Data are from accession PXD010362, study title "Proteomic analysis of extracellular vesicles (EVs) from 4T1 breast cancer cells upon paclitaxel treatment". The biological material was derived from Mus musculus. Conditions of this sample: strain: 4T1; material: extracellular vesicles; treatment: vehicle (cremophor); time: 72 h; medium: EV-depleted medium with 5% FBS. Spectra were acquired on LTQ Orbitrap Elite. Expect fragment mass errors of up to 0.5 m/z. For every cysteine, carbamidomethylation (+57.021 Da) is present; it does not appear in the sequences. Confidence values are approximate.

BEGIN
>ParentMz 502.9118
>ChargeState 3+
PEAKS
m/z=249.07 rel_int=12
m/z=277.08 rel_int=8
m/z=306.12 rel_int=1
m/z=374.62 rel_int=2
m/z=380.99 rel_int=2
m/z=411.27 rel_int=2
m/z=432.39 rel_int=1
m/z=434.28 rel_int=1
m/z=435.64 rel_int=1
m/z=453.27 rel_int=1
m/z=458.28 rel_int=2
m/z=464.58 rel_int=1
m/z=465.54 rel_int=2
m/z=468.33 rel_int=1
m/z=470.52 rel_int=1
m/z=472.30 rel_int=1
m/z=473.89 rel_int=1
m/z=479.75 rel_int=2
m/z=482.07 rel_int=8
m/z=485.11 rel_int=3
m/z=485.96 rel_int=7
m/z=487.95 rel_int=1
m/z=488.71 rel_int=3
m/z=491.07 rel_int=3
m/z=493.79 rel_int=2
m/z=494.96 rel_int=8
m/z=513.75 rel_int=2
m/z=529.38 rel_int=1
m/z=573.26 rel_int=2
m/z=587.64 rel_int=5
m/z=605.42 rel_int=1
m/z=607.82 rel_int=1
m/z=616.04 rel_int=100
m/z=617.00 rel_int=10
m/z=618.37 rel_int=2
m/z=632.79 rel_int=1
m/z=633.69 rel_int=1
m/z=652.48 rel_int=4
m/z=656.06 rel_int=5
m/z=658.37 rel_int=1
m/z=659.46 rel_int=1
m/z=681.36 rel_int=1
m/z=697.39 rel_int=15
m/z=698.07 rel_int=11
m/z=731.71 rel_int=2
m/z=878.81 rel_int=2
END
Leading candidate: IYGFYDECKRR, probability 0.99
PTMs: only the fixed ones
Calculated mass: 1505.7085 Da
Error: +3.3 ppm
Backbone bonds with an ion: 4 of 10
Neutral mass: 1505.714 Da
Residues the ladder does not order: G3-F4, Y5-D6, E7-R11
Fragment annotation:
m/z 616.04: y9^2
m/z 697.39: y10^2
m/z 249.07: a2
m/z 277.08: b2
m/z 374.62: y5^2
m/z 513.75: y7^2